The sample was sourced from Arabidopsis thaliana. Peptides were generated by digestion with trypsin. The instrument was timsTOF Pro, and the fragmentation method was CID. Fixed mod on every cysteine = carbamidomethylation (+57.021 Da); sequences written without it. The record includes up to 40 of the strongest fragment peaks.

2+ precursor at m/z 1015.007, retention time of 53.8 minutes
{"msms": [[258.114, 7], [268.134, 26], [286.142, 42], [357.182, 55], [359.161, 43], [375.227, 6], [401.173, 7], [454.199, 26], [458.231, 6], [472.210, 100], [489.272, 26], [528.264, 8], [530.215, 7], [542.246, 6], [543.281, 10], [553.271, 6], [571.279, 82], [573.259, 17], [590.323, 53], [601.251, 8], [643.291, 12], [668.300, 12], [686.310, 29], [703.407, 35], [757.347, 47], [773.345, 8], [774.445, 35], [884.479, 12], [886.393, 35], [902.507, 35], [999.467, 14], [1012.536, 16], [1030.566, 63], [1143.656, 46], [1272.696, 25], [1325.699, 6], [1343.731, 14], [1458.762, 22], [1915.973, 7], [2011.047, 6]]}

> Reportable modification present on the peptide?
Yes, specifically acetylation on the N-terminus.

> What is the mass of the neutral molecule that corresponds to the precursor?
Result 2027.999 Da; calc: (m/z − 1.00728) × 2.

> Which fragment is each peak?
375.227 y(3)+ +EVK, 489.272 y(4)+ +N, 590.323 y(5)+ +T, 703.407 y(6)+ +L, 774.445 y(7)+ +A, 902.507 y(8)+ +Q, 1030.566 y(9)+ +Q, 1143.656 y(10)+ +I, 1272.696 y(11)+ +E, 1343.731 y(12)+ +A, 1458.762 y(13)+ +D, 1915.973 y(18)+, 286.142 b(3)+ +(ac)-ATA, 357.182 b(4)+ +A, 472.210 b(5)+ +D, 571.279 b(6)+ +V, 686.310 b(7)+ +D, 757.347 b(8)+ +A, 886.393 b(9)+ +E, 999.467 b(10)+ +I, 268.134 b(3)-H2O+, 454.199 b(5)-H2O+, 553.271 b(6)-H2O+, 668.300 b(7)-H2O+, 543.281 a(6)+, 258.114 int AAD, 359.161 int TAAD, 401.173 int ADVD, 458.231 int LTNE

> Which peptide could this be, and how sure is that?
(ac)-ATAADVDAEIQQALTNEVK
Reliability: secure, 99%

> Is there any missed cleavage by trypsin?
There are none.